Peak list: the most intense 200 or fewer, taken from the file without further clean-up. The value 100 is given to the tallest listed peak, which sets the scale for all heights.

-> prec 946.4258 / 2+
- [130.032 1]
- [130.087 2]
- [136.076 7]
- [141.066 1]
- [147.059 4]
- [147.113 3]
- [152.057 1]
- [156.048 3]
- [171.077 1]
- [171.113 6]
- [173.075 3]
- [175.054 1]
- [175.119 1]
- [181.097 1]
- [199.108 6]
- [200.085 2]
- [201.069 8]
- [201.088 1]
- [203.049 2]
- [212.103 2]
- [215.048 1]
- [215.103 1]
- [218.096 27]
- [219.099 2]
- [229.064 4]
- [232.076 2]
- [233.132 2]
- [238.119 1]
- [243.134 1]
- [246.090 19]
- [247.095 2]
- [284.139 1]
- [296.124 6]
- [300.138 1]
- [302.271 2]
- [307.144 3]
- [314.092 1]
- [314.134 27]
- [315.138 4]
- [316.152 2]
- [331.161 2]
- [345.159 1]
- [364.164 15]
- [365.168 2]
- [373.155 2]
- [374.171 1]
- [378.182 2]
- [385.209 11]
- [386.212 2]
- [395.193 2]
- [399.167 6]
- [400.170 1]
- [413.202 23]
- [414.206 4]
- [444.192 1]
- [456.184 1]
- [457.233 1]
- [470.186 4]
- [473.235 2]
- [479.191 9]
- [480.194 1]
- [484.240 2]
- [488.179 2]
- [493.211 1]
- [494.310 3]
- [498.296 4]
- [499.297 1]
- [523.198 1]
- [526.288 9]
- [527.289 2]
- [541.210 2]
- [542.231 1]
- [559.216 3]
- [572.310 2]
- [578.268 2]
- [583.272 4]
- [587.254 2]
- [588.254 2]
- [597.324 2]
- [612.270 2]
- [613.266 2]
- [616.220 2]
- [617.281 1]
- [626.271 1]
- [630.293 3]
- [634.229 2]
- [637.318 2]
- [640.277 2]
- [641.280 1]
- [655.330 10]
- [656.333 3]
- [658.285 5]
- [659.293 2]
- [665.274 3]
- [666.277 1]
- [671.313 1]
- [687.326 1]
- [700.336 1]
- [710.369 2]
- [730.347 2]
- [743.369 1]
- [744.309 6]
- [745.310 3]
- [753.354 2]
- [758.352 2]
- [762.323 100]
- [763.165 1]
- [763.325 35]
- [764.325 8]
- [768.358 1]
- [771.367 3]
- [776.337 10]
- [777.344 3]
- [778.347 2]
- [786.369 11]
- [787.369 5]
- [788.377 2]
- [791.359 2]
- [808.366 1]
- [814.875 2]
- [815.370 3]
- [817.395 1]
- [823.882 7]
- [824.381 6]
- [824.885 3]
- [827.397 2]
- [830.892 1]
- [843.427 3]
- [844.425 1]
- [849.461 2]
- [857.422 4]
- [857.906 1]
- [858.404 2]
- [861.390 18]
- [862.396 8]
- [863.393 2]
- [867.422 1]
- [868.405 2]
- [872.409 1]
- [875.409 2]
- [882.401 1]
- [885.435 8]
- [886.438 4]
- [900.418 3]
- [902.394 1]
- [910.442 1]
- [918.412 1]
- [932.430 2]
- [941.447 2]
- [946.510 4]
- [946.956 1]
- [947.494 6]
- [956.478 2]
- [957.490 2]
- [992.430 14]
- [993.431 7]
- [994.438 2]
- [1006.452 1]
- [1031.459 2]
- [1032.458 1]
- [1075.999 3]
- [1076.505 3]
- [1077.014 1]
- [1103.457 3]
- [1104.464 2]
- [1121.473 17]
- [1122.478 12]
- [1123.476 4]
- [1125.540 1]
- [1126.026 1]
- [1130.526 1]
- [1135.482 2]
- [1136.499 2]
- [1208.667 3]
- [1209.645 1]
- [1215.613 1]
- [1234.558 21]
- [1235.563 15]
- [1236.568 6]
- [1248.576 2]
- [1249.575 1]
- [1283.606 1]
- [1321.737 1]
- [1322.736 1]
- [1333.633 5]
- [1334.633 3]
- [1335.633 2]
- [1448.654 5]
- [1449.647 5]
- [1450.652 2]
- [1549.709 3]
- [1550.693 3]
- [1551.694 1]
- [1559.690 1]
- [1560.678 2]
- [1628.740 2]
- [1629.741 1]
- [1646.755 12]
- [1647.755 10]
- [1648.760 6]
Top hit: AC[+71.0371]PTDVLEMVPWDGC[+57.0215]K
Estimated confidence: 75%
Close rivals: something unlisted (confidence 25%)
Peak labels: 130.087 [y1-NH3], 147.113 [y1], 171.113 [internal PT-CO], 181.097 [internal PT-H2O], 199.108 [internal PT], 215.103 [internal DV], 218.096 [a2], 219.099 [a2 isotope], 243.134 [internal LE], 246.090 [b2], 247.095 [b2 isotope], 284.139 [internal PW], 296.124 [internal PTD-H2O], 307.144 [y2], 314.134 [internal PTD], 315.138 [internal PTD isotope], 316.152 [internal TDV], 364.164 [y3], 365.168 [y3 isotope], 373.155 [internal C[+71.0371]PT], 374.171 [internal LEM], 399.167 [internal PWD], 400.170 [internal PWD isotope], 413.202 [internal PTDV], 414.206 [internal PTDV isotope], 444.192 [b4], 456.184 [internal PWDG], 479.191 [y4], 480.194 [y4 isotope], 488.179 [internal C[+71.0371]PTD], 526.288 [internal PTDVL], 527.289 [internal PTDVL isotope], 541.210 [b5-H2O], 559.216 [b5], 616.220 [internal PWDGC[+57.0215]], 630.293 [a6], 640.277 [b6-H2O], 641.280 [b6-H2O isotope], 655.330 [internal PTDVLE], 656.333 [internal PTDVLE isotope], 658.285 [b6], 659.293 [b6 isotope], 665.274 [y5], 666.277 [y5 isotope], 744.309 [y6-H2O], 745.310 [y6-H2O isotope], 753.354 [b7-H2O], 762.323 [y6], 763.325 [y6 isotope], 764.325 [y6 2nd isotope], 771.367 [b7], 814.875 [y14-H2O 2+], 815.370 [y14-NH3 2+], 823.882 [y14 2+], 824.381 [y14 2+ isotope], 824.885 [y14 2+ 2nd isotope], 861.390 [y7], 862.396 [y7 isotope], 863.393 [y7 2nd isotope], 882.401 [b8-H2O], 900.418 [b8], 902.394 [y15-NH3 2+], 992.430 [y8], 993.431 [y8 isotope], 994.438 [y8 2nd isotope], 1031.459 [b9], 1032.458 [b9 isotope], 1103.457 [y9-H2O], 1104.464 [y9-H2O isotope], 1121.473 [y9], 1122.478 [y9 isotope], 1123.476 [y9 2nd isotope], 1130.526 [b10], 1234.558 [y10], 1235.563 [y10 isotope], 1236.568 [y10 2nd isotope], 1333.633 [y11], 1334.633 [y11 isotope], 1335.633 [y11 2nd isotope], 1448.654 [y12], 1449.647 [y12 isotope], 1450.652 [y12 2nd isotope], 1549.709 [y13], 1628.740 [y14-H2O], 1629.741 [y14-H2O isotope], 1646.755 [y14], 1647.755 [y14 isotope], 1648.760 [y14 2nd isotope]

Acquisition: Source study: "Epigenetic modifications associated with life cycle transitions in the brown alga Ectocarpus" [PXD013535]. The sample derives from Ectocarpus siliculosus. Recorded for this sample: strain: Ec32; material: histones from isolated nuclei; extract: acid-extracted histones, SDS-PAGE gel band, protease digest. Enzyme: trypsin. These are HCD spectra acquired on Q Exactive HF-X.